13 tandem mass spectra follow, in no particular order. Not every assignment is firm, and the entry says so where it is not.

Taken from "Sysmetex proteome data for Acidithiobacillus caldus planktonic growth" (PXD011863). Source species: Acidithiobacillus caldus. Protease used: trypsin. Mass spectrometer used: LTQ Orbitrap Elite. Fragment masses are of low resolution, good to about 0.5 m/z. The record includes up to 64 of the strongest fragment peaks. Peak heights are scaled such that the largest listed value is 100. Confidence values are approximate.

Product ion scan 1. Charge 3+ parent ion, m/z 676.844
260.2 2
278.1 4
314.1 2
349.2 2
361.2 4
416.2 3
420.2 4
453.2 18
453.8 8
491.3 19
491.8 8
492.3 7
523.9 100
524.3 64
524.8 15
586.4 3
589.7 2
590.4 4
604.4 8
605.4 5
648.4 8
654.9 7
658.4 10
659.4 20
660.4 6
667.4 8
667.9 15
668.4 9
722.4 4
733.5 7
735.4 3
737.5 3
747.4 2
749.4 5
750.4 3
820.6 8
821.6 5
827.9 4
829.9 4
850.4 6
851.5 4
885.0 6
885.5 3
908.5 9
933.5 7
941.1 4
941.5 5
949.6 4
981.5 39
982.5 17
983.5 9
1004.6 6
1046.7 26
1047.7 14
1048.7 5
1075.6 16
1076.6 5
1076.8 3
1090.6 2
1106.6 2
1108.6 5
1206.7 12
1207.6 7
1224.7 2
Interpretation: not identified
Neutral mass: 2027.510 Da

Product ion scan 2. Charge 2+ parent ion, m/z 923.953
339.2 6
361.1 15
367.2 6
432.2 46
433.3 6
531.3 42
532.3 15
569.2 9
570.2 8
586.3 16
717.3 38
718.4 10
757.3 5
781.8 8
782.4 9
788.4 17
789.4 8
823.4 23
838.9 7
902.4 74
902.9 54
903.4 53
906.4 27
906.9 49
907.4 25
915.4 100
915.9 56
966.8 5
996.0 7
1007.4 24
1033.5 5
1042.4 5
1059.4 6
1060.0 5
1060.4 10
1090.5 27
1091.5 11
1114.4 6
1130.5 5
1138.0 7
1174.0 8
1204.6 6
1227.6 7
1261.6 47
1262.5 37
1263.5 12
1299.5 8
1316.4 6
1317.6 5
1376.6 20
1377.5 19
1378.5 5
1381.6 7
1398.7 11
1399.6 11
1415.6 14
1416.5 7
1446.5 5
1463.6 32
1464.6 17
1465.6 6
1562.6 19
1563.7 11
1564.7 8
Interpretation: unidentified
Neutral mass: 1845.891 Da

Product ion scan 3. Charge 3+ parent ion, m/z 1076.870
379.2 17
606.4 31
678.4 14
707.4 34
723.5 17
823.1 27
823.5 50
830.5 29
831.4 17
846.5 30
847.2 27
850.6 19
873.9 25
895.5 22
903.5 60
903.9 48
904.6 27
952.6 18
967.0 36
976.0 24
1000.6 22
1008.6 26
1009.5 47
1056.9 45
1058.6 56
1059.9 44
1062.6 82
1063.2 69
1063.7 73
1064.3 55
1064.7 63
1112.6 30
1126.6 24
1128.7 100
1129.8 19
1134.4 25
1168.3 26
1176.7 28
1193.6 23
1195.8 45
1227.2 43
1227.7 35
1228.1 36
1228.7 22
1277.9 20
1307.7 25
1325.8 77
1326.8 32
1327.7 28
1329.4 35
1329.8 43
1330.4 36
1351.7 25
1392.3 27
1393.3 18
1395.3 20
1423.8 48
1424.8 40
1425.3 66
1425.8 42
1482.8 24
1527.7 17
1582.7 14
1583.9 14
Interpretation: no reliable match
Neutral mass: 3227.588 Da

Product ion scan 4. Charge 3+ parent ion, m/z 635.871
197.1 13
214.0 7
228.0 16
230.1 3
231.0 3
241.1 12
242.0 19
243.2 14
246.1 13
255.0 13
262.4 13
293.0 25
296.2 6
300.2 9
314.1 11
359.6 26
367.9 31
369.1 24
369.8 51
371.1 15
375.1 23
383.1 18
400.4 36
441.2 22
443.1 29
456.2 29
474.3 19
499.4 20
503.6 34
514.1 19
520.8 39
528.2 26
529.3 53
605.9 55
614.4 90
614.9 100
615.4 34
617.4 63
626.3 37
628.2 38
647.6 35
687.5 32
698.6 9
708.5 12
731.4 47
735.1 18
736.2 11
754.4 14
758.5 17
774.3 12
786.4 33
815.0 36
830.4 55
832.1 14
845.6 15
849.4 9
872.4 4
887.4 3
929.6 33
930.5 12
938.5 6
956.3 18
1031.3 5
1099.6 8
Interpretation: not identified
Neutral mass: 1904.591 Da

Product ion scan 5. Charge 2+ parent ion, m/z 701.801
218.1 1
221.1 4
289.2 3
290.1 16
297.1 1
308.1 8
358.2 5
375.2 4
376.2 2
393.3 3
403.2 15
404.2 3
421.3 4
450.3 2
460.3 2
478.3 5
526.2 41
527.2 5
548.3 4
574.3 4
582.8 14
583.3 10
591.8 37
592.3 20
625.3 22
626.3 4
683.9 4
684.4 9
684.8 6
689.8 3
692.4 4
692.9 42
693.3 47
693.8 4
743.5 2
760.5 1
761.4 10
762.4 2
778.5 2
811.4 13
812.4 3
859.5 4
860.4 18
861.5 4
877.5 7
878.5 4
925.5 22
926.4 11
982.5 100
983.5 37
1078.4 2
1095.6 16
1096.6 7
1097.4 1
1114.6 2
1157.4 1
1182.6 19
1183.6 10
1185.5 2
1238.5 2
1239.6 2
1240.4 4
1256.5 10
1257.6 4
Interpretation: none found
Neutral mass: 1401.587 Da

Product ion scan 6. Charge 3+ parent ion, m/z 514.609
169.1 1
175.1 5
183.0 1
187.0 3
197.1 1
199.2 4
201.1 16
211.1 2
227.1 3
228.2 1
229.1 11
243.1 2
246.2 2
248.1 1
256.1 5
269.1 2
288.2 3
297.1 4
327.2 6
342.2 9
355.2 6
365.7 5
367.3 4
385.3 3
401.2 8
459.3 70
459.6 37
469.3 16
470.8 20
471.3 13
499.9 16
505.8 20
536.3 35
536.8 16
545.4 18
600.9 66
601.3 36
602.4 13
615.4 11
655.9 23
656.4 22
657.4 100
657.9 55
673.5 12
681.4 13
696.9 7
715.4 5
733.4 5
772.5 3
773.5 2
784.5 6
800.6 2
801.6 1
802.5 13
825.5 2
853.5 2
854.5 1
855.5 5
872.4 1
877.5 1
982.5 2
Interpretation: DLLEMGVVEQRPR [0.90]
Formula: C65H112N20O21S
Monoisotopic mass: 1540.8032 Da
Neutral mass: 1540.805 Da
Stretches of unproven order: D1-L2, G6-V7, V8-P12
Fragment ions:
y(1): 175.1
y(6): 784.5
y(8)²⁺: 470.8
y(9)²⁺: 536.3
y(10)²⁺: 600.9
y(11)²⁺: 657.4
b(2): 229.1
b(3): 342.2
b(4): 471.3
a(2): 201.1

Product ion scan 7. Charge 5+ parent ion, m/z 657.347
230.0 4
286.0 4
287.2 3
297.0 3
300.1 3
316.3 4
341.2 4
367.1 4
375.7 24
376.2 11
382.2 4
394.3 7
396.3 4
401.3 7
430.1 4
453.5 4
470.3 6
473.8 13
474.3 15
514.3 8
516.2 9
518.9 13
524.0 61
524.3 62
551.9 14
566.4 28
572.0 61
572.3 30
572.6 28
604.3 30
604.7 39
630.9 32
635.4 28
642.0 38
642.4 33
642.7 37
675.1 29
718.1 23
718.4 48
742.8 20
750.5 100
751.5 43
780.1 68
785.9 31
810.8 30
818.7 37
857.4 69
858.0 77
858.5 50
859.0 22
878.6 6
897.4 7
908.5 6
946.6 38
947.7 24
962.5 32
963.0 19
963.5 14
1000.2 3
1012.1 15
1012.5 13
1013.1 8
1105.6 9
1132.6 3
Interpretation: GRHVTVHDGERVSPGEPLVEGQPVPHDILR [0.90]
Formula: C142H228N46O44
Monoisotopic mass: 3281.7018 Da
Neutral mass: 3281.699 Da
Stretches of unproven order: G1-H7, D8-E16, G21-Q22, P23-V24, P25-H26, I28-R30
Fragment ions:
y(3): 401.3
y(4): 516.2
y(6): 750.5
y(6)²⁺: 375.7
y(8): 946.6
y(8)²⁺: 474.3
y(11)²⁺: 630.9
b(7)²⁺: 394.3
b(16)²⁺: 857.4
b(16)³⁺: 572.0
b(17)³⁺: 604.7
b(18)²⁺: 962.5
b(18)³⁺: 642.4
b(19)²⁺: 1012.1
b(20)³⁺: 718.4
b(22)³⁺: 780.1
y(5)-H2O: 635.4
y(6)+i: 751.5
y(8)+i: 947.7

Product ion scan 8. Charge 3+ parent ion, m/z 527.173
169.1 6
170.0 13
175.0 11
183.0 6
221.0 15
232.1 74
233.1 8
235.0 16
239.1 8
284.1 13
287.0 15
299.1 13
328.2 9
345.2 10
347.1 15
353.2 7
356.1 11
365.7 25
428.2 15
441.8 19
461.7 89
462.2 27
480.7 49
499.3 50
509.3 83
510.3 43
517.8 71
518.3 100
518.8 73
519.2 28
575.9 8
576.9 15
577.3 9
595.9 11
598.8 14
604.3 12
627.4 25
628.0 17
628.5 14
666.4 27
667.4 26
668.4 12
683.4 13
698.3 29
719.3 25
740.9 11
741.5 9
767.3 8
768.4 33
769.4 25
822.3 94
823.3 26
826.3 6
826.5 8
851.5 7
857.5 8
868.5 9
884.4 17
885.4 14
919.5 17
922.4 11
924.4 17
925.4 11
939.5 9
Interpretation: no reliable match
Neutral mass: 1578.497 Da

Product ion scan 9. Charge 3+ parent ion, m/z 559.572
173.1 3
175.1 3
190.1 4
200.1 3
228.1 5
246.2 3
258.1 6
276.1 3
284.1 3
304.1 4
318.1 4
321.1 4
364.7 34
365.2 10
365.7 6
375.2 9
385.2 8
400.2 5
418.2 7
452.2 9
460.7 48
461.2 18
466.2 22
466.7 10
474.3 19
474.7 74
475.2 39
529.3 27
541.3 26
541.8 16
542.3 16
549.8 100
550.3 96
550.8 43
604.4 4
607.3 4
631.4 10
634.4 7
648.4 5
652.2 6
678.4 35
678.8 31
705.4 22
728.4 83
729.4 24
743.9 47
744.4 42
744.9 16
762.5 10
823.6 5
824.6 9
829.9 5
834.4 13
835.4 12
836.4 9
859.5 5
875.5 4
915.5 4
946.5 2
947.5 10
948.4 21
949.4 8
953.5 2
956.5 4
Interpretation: no peptide assigned
Neutral mass: 1675.694 Da

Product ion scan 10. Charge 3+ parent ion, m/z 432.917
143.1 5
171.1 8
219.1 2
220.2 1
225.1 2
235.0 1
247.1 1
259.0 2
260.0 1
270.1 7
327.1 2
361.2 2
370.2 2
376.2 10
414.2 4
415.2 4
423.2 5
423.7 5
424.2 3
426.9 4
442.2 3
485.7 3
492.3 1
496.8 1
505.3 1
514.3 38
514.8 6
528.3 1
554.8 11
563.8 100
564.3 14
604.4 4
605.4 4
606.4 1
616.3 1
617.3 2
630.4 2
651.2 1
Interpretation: GIVGSPLRGDLGR [0.90]
Formula: C55H97N19O17
Monoisotopic mass: 1295.7310 Da
Neutral mass: 1295.729 Da
Stretches of unproven order: G1-I2, P6-R13
Fragment ions:
y(9)²⁺: 485.7
y(10)²⁺: 514.3
y(11)²⁺: 563.8
y(11)³⁺: 376.2
b(2): 171.1
b(3): 270.1
b(5): 414.2
y(11)-H2O²⁺: 554.8
a(2): 143.1

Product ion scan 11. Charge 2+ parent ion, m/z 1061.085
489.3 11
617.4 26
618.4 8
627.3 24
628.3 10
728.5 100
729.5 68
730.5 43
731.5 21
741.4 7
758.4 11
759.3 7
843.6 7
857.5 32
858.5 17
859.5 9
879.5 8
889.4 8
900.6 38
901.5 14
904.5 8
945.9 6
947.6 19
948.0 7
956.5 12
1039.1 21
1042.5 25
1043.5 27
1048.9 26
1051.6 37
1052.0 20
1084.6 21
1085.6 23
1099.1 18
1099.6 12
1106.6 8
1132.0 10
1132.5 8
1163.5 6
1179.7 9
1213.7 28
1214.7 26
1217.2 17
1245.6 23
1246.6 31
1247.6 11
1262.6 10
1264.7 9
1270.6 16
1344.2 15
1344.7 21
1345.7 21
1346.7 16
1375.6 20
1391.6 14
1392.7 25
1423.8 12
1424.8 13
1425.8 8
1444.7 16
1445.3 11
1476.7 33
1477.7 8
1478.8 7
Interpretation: MPPPPPILLSAKERQQYR [0.55] / other [0.45]
Neutral mass: 2120.155 Da
Fragment ions:
y(6): 879.5
y(11): 1391.6
b(6): 617.4
b(8): 843.6
b(9): 956.5
b(10): 1043.5
p-H2O²⁺: 1051.6
b(6)+i: 618.4

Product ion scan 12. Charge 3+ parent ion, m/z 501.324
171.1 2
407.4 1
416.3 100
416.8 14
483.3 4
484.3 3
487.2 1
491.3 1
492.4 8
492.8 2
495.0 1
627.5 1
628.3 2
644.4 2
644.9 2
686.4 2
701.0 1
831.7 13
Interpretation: unknown
Neutral mass: 1500.950 Da

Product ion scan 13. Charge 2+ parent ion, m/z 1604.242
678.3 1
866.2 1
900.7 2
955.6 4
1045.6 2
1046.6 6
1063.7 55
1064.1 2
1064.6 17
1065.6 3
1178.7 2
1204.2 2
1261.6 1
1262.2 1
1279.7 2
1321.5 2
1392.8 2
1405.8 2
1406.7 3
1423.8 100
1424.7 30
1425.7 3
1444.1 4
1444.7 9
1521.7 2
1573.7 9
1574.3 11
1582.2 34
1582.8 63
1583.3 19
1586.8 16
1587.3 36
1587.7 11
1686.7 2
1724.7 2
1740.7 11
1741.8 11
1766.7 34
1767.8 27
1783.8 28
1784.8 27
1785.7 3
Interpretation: not identified
Neutral mass: 3206.469 Da